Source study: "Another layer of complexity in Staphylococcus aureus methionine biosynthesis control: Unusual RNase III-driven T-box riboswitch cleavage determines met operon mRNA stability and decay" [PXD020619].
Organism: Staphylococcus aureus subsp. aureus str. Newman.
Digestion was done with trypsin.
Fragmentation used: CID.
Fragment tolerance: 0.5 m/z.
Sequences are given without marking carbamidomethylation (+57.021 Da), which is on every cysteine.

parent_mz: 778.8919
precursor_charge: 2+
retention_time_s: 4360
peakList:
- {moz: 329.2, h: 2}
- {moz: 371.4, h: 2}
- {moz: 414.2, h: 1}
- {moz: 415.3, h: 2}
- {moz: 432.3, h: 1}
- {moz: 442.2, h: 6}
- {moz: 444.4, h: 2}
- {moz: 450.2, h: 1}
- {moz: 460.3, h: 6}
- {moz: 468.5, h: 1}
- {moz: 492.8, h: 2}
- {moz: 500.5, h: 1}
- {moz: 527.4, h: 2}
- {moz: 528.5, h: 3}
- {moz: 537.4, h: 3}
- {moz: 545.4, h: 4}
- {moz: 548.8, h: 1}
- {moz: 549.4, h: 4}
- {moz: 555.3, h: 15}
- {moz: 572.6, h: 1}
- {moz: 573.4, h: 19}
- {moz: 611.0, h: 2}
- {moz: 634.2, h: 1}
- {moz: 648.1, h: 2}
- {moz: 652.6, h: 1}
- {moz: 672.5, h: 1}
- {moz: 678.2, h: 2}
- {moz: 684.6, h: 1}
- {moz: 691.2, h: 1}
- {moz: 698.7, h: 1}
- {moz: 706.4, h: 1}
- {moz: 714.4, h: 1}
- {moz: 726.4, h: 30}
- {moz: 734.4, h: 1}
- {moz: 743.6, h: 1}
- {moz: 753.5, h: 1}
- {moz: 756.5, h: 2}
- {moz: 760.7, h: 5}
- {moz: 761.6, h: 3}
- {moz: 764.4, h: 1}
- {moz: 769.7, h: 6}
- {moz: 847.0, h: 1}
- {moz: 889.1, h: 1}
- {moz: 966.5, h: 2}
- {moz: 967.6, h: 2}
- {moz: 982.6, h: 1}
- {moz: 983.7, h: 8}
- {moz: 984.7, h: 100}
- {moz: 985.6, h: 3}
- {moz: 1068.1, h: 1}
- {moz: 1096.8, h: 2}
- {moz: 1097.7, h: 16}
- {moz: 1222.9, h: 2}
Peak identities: {"y4": 444.4, "y9": 984.7, "y10 +L": 1097.7, "y10++": 549.4, "b5": 460.3, "y14-H2O++": 726.4, "b5-H2O": 442.2, "b11-NH3": 1096.8, "a6": 545.4, "b6-H2O or y5-H2O": 555.3, "y5 or b6": 573.4, "y9 isotope": 985.6}
Candidates:
- SDSGLLPTNVEGTTR(+10)	0.99
Calculated monoisotopic mass: 1555.7717 Da; Precursor error: -1.6 ppm; Share of listed intensity explained: 72%; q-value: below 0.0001; From protein: Sucrose-6-phosphate hydrolase (scrB, A0A0H3K9M9); Organism: Staphylococcus aureus; Precursor neutral mass: 1555.769 Da; Order taken from the database: S1-L5, P7-E11, G12-R15